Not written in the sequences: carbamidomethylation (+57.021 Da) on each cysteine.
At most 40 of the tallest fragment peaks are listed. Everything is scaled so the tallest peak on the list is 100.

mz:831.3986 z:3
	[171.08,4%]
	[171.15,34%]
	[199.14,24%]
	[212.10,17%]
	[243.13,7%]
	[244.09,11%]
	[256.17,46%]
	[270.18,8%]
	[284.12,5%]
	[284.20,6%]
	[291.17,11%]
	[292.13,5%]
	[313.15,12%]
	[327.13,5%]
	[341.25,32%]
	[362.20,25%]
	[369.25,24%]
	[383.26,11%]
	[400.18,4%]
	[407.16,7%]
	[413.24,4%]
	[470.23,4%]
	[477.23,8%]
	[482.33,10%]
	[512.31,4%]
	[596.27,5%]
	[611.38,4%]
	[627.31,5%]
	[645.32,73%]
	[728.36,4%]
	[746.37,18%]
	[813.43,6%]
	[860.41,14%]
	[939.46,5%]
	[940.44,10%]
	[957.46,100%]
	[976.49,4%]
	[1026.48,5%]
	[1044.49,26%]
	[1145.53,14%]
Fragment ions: y3 +GSK (291.17); y4 +A (362.20); y5 +D (477.23); y7 +PA (645.32); y8 +T (746.37); y9 +N (860.41); y10 +P (957.46); y11 +S (1044.49); y12 +T (1145.53); b2 +VV (199.14); b3 +G (256.17); b4 +I (369.25); b5 +I (482.33); b6 +E (611.38); b8 +SD (813.43); b9 +Y (976.49); y7-18 (627.31); y8-18 (728.36); y10-18 (939.46); y10-17 (940.44); y10-18(2+) (470.23); y11-18 (1026.48); a2 (171.15); a4 (341.25); internal PN (212.10); internal IE (243.13); internal QD (244.09); internal VGI (270.18); internal PAD (284.12); internal GII (284.20); internal YQ (292.13); internal PNT (313.15); internal VGII (383.26); internal TSPN (400.18); internal DYQ (407.16); internal GIIE (413.24); internal PNTPAD (596.27)
Top candidate: VVGIIESDYQDQTSPNTPADAGSK
Probability: 99%
Modified residues: none
Formula: C105H166N28O42
Bonds covered: 16 of 23
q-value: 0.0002
Protein match: Acetyl-CoA hydrolase (BJF96_g8443, A0A2J8D1F5)
Organism: Verticillium dahliae
Precursor neutral mass: 2491.174 Da
Order not fixed by the main ion series: S7-D8, Q10-Q12, P18-A19, G22-K24

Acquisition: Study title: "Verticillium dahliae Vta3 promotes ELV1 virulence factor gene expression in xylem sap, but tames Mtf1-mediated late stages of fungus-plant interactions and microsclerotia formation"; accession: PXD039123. The sample was obtained from Verticillium dahliae JR2. Digestion: trypsin. Instrument | Q Exactive HF. Multiply charged fragments may be listed at their singly charged m/z, since the data were charge-deconvoluted.